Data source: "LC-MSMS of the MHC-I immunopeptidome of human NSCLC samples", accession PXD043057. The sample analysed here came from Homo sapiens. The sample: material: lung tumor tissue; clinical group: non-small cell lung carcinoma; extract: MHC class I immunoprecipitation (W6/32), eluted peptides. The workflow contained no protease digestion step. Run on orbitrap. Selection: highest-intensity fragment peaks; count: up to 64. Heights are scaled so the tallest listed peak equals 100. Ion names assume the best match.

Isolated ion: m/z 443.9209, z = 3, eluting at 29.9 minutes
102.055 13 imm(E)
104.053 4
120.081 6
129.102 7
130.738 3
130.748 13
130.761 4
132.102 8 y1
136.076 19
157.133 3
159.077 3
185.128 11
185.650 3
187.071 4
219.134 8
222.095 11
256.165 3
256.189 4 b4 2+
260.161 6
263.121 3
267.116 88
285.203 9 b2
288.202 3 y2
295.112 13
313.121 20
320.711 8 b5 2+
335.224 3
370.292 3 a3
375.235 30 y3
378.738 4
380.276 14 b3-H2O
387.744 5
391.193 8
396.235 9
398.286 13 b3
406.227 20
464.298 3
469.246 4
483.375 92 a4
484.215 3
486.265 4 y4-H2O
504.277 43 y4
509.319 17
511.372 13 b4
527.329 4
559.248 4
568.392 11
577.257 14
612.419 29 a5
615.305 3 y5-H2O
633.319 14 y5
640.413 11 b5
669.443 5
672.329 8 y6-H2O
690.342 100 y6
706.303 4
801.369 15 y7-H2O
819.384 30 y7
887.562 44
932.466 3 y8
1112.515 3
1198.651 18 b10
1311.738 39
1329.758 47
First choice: RKLLEGEESRL
Match probability: 0.50
Next best: RKLLEGEESRI, probability 0.50
The sequence fits with Ile and with Leu.
Precursor neutral mass: 1328.741 Da